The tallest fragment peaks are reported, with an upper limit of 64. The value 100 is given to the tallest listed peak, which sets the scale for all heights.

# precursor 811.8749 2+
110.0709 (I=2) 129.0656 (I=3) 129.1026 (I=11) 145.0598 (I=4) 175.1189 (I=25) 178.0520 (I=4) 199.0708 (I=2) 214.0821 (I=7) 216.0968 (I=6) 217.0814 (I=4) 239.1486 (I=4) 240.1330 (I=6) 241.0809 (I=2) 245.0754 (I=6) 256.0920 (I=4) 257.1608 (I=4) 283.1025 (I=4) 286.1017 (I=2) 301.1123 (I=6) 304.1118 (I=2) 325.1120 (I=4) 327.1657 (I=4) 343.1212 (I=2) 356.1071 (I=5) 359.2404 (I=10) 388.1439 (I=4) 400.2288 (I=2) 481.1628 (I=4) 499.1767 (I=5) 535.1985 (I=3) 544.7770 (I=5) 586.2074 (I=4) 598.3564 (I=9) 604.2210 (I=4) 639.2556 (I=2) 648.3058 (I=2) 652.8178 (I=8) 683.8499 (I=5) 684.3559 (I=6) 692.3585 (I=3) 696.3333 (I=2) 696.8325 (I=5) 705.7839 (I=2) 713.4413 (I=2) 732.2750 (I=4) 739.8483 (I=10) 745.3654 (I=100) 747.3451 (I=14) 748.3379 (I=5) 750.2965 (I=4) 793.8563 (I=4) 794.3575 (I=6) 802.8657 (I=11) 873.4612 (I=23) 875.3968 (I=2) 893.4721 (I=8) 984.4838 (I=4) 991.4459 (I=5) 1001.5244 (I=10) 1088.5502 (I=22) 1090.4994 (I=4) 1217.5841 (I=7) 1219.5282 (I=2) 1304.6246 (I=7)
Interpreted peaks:
175.1189,y1
359.2404,y3
648.3058,y5
745.3654,y6
873.4612,y7
1001.5244,y8
1088.5502,y9
544.7770,y9 2+
1217.5841,y10
1304.6246,y11
652.8178,y11 2+
696.3333,y12 2+
739.8483,y13 2+
145.0598,b2
535.1985,b6
750.2965,b8
984.4838,y8-NH3
214.0821,b3-H2O
301.1123,b4-H2O
388.1439,b5-H2O
604.2210,b7-H2O
732.2750,b8-H2O
802.8657,prec-H2O 2+
199.0708,internal SE-H2O
216.0968,internal SQ
217.0814,internal SE
257.1608,internal QK
286.1017,internal SSE-H2O
304.1118,internal SSE
Sequence: GSSSSESQKPC[Carbamidomethyl]EALR [firm, 99%]
Chemical formula: C63H107N21O27S
Calculated mass: 1621.7366 Da
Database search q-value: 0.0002
Taxon: Homo sapiens
Precursor neutral mass: 1621.735 Da
Residues whose order the peaks leave open: G1-S2, C11-E12, A13-L14

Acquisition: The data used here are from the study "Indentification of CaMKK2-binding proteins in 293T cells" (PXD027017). Sample origin: Homo sapiens. Proteins were subjected to digestion with trypsin. MS instrument: Q Exactive | fragmentation: HCD.